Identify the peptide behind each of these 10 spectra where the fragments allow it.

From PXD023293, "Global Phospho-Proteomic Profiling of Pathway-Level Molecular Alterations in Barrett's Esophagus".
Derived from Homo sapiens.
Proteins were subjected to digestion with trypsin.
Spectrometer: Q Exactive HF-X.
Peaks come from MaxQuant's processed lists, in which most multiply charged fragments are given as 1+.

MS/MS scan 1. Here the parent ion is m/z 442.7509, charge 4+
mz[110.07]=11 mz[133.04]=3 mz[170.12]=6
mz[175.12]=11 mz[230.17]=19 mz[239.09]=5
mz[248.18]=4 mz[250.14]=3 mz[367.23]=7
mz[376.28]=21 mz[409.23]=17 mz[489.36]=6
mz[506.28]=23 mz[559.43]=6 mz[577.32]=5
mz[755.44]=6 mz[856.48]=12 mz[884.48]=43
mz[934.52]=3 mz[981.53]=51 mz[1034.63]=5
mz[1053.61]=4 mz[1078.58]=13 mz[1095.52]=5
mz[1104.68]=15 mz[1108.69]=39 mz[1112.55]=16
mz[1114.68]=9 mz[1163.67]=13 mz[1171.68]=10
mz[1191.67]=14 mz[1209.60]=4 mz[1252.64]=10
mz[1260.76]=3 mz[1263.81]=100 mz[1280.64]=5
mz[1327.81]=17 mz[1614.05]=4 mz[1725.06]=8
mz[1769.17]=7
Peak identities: 175.12 y1 +R | 409.23 y3 +PH | 506.28 y4 +P | 577.32 y5 +A | 755.44 b5 | 884.48 b6 +E | 981.53 b7 +P | 1078.58 b8 +P | 1191.67 b9 +L | 856.48 a6 | 1163.67 a9 | 110.07 immonium H | 230.17 whole tag
Top candidate: (tmt)-GRPSQEPPLAPPHR
Probability correct: 0.99
Molecular formula: C75[13C]4H127N24[15N]O21
From protein: Lysine-specific demethylase 9 (RSBN1, Q5VWQ0)
Organism: Homo sapiens
Stretches of unproven order: G1-Q5, P12-H13

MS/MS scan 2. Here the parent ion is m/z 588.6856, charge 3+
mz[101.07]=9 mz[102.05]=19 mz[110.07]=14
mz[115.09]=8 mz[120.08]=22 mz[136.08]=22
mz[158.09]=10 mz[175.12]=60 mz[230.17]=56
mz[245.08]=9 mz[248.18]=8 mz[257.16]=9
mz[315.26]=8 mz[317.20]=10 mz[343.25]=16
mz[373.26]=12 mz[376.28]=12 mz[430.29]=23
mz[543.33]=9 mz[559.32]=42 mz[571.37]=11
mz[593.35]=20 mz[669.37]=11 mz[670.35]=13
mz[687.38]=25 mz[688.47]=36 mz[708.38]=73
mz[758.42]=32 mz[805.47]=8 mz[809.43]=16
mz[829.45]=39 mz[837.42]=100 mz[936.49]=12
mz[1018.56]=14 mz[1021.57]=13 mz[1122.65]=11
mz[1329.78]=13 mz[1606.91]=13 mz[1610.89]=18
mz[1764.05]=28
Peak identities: 175.12 y1 +R | 1122.65 y7 | 343.25 b1 +(tmt)-L | 1329.78 b8 | 158.09 y1-NH3 | 315.26 a1 | 1764.05 prec | 102.05 immonium E | 120.08 immonium F | 230.17 whole tag
Top candidate: (tmt)-LLADK(tmt)NSELFR
Probability correct: 0.90
Molecular formula: C74[13C]8H136N18[15N]2O22
From protein: DIS3-like exonuclease 2 (DIS3L2, Q8IYB7)
Organism: Homo sapiens
Stretches of unproven order: L2-D4, K5-E8, L9-F10

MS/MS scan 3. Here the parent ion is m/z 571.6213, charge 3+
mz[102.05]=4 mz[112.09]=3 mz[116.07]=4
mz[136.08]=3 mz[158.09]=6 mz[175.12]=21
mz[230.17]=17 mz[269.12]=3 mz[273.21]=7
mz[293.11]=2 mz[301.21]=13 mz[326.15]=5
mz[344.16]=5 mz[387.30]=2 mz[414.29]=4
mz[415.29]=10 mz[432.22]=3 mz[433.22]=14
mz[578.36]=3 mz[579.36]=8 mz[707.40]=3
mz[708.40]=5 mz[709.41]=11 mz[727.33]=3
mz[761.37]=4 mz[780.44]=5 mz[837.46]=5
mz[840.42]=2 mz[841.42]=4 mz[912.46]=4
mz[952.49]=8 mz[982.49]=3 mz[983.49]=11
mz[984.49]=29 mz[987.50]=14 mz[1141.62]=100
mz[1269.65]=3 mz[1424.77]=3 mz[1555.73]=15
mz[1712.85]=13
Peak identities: 175.12 y1 +R | 952.49 y5 | 1424.77 y7 +K(tmt)D | 761.37 b4 | 158.09 y1-NH3 | 1712.85 prec | 102.05 immonium E | 112.09 immonium R-NH3 | 230.17 whole tag
Top candidate: (ac)-MDK(tmt)DC(cam)EMK(tmt)R
Probability correct: 0.90
Molecular formula: C64[13C]8H123N17[15N]2O22S3
From protein: Methylated-DNA--protein-cysteine methyltransferase (MGMT, P16455)
Organism: Homo sapiens
Stretches of unproven order: M1-D2, K3-D4, C5-K8

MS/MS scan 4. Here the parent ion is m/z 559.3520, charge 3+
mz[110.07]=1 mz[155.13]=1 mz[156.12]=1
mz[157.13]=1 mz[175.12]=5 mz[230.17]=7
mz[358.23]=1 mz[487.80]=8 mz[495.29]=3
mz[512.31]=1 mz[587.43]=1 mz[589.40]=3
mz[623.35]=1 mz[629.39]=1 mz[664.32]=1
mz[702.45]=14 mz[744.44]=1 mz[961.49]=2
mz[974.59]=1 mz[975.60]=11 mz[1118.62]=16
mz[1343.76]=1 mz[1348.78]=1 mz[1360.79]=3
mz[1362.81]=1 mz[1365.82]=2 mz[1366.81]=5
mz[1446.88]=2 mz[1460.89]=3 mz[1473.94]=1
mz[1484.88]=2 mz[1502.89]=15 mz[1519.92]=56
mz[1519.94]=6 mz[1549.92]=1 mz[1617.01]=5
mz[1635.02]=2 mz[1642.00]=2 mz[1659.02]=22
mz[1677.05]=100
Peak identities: 175.12 y1 +R | 974.59 y6 | 487.80 y6 2+ | 587.43 b1 +(tmt)-K(tmt) | 702.45 b2 +D | 629.39 y3-NH3 | 230.17 whole tag
Top candidate: (tmt)-K(tmt)DISQNK(tmt)R
Probability correct: 0.90
Molecular formula: C64[13C]12H133N18[15N]3O20
Stretches of unproven order: I3-K7

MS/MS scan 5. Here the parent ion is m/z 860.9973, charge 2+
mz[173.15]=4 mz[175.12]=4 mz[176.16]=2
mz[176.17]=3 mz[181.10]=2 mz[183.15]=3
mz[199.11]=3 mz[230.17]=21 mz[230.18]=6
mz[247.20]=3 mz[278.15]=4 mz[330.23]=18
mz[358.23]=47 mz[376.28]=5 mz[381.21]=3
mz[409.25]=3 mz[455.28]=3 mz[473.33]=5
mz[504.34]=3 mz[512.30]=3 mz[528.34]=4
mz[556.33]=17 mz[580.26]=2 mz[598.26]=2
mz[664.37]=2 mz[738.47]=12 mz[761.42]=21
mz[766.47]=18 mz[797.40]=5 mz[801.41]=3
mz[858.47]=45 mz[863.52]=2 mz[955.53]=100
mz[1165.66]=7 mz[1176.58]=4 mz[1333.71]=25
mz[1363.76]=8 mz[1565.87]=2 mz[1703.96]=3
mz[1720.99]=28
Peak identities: 376.28 y1 +K(tmt) | 504.34 y2 +Q | 664.37 y3 +C(cam) | 761.42 y4 +P | 858.47 y5 +P | 955.53 y6 +P | 1165.66 y8 +PL | 1363.76 y10 +PT | 358.23 b1 +(tmt)-Q | 455.28 b2 +P | 556.33 b3 +T | 766.47 b5 +PL | 863.52 b6 +P | 330.23 a1 | 528.34 a3 | 738.47 a5 | 1720.99 prec | 181.10 internal PT-H2O | 199.11 internal PT | 409.25 internal PTPL | 580.26 internal PPPC(cam)Q | 230.17 whole tag
Top candidate: (tmt)-QPTPLPPPC(cam)QK(tmt)
Probability correct: 0.99
Molecular formula: C72[13C]8H131N17[15N]2O20S
From protein: Involucrin (IVL, P07476)
Organism: Homo sapiens
Stretches of unproven order: P4-L5

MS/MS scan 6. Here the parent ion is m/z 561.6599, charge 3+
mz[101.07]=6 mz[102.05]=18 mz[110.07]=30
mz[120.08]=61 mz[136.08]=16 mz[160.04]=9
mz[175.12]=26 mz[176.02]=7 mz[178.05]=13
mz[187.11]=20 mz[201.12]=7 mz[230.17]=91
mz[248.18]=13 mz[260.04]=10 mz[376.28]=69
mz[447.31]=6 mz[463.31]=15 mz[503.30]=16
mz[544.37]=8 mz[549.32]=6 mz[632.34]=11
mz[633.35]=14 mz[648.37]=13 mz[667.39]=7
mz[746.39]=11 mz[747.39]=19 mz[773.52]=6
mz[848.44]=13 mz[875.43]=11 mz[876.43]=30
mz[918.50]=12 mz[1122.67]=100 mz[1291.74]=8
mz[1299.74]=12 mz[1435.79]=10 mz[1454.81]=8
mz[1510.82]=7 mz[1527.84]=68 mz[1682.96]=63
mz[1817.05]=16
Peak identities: 175.12 y1 +R | 773.52 y4 +QIK(tmt) | 549.32 b3 +(tmt)-YGV | 1682.96 prec | 101.07 immonium Q | 102.05 immonium E | 136.08 immonium Y | 230.17 whole tag
Top candidate: (tmt)-YGVTMEQIK(tmt)R
Probability correct: 0.90
Molecular formula: C69[13C]8H129N17[15N]2O20S
Stretches of unproven order: Y1-V3, T4-E6, Q7-K9

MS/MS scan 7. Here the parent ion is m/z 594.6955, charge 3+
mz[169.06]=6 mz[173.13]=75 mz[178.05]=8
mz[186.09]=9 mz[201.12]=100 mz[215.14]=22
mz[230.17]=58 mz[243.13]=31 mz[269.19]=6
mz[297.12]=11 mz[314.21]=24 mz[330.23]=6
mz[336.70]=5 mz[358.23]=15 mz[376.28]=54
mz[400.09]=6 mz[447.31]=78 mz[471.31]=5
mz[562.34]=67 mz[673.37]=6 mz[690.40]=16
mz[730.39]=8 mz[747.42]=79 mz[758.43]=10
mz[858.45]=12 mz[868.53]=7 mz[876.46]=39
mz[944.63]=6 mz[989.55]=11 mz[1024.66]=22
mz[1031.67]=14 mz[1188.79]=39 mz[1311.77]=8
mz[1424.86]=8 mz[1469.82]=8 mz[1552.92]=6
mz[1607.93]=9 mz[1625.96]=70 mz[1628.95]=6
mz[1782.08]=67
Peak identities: 376.28 y1 +K(tmt) | 1024.66 y4 +K(tmt)QY | 1311.77 y7 +SAE | 1424.86 y8 +I | 358.23 b1 +(tmt)-Q | 471.31 b2 +I | 758.43 b5 +SAE | 330.23 a1 | 1782.08 prec | 230.17 whole tag
Top candidate: (tmt)-QISAEK(tmt)QYK(tmt)
Probability correct: 0.35
Lower-ranked matches: (tmt)-QITADK(tmt)QYK(tmt) (0.25)

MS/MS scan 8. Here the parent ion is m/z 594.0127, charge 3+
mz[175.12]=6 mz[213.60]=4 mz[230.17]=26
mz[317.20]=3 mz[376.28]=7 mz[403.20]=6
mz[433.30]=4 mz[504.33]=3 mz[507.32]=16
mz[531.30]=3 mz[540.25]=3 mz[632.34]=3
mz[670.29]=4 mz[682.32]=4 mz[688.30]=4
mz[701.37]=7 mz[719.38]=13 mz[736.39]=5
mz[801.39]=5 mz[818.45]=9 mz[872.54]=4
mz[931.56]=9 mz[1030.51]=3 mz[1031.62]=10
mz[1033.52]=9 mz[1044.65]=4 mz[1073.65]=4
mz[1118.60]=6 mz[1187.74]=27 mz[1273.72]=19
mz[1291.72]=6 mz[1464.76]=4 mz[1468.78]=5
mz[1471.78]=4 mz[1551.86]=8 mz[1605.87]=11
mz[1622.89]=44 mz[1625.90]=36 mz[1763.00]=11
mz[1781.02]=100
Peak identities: 376.28 y1 +K(tmt) | 507.32 y2 +M | 736.39 y4 +ND | 317.20 b1 +(tmt)-S | 931.56 b4 +QK(tmt)E | 1044.65 b5 +I | 1273.72 b7 +ND | 230.17 whole tag
Top candidate: (tmt)-SQK(tmt)EINDMK(tmt)
Probability correct: 0.90
Molecular formula: C68[13C]12H137N16[15N]3O23S
From protein: Cytoskeleton-associated protein 4 (CKAP4, Q07065)
Organism: Homo sapiens
Stretches of unproven order: Q2-E4, N6-D7

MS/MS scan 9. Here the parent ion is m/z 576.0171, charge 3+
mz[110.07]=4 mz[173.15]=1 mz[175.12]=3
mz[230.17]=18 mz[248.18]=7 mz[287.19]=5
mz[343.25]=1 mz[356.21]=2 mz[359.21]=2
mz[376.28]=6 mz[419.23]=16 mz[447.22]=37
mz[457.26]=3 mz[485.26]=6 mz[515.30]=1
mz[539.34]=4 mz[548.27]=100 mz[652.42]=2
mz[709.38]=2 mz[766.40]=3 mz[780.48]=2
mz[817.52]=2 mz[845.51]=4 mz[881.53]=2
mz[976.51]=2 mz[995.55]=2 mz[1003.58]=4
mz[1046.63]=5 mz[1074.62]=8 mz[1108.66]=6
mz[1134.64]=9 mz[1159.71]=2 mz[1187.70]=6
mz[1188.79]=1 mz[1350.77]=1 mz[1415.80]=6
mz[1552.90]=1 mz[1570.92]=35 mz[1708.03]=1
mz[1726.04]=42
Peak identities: 376.28 y1 +K(tmt) | 539.34 y2 +Y | 652.42 y3 +L | 780.48 y5 +GA | 881.53 y6 +T | 359.21 b1 +(tmt)-E | 845.51 b3 +K(tmt)E | 1003.58 b5 +TG | 1074.62 b6 +A | 1187.70 b7 +L | 1350.77 b8 +Y | 817.52 a3 | 1046.63 a6 | 1159.71 a7 | 1726.04 prec | 230.17 whole tag
Top candidate: (tmt)-EK(tmt)ETGALYK(tmt)
Probability correct: 0.90
Molecular formula: C70[13C]12H135N14[15N]3O22
From protein: UDP-glucose:glycoprotein glucosyltransferase 1 (UGGT1, Q9NYU2)
Organism: Homo sapiens
Stretches of unproven order: K2-E3

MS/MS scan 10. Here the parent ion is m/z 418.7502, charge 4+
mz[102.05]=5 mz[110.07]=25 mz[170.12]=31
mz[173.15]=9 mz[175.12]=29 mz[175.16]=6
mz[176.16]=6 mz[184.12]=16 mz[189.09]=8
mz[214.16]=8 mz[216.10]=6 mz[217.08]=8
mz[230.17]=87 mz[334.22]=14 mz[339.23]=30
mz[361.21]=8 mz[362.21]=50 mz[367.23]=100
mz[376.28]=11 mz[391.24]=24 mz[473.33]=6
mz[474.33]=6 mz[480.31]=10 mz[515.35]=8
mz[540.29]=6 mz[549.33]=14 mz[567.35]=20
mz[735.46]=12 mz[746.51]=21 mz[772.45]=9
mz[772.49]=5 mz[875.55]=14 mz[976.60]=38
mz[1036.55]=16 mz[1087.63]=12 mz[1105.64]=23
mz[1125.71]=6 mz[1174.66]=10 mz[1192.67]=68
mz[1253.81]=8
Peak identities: 175.12 y1 +R | 746.51 y4 +TLK(tmt) | 875.55 y5 +E | 976.60 y6 +T | 1105.64 y7 +E | 1192.67 y8 +S | 367.23 b1 +(tmt)-H | 184.12 b1 2+ | 480.31 b2 +I | 567.35 b3 +S | 515.35 y2-NH3 | 1087.63 y7-H2O | 1174.66 y8-H2O | 549.33 b3-H2O | 339.23 a1 | 189.09 internal SE-CO | 217.08 internal SE | 102.05 immonium E | 110.07 immonium H | 230.17 whole tag
Top candidate: (tmt)-HISETETLK(tmt)R
Probability correct: 0.99
Molecular formula: C67[13C]8H128N18[15N]2O22
From protein: A-kinase anchor protein 9 (AKAP9, Q99996)
Organism: Homo sapiens
Stretches of unproven order: T7-K9